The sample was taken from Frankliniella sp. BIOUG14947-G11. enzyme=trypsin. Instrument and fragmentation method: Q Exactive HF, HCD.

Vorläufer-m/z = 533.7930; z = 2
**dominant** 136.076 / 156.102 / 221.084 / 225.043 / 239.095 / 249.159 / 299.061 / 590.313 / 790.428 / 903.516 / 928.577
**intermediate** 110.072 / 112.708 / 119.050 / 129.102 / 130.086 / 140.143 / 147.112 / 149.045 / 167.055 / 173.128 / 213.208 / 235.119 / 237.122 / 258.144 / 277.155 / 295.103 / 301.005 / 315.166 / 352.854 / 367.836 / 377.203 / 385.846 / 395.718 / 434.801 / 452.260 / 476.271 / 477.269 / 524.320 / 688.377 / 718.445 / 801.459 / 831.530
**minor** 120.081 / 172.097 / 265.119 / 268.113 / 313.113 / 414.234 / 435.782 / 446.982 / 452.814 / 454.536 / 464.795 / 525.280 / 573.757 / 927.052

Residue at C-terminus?
Lysine, symbol K.

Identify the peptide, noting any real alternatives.
YLK[+72.0211]NVTEK
Probability correct: 90%
Could also be: none close

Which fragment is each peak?
* 129.102 = y1-H2O+
* 130.086 = y1-NH3+
* 136.076 = imm Y
* 147.112 = y1+
* 249.159 = a2+
* 258.144 = y2-H2O+
* 277.155 = b2+
* 315.166 = internal-K[+72.0211]N
* 377.203 = y3+
* 395.718 = y6++
* 414.234 = internal-K[+72.0211]NV
* 452.260 = y7++
* 476.271 = y4+
* 477.269 = b3+
* 525.280 = precursor-NH3++
* 590.313 = y5+
* 790.428 = y6+
* 903.516 = y7+

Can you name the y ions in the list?
y1, y3, y4, y5, y6 and y7.

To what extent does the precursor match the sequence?
m/z (calc) = 533.7926; error = +0.8 ppm.

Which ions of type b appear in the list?
b2 and b3.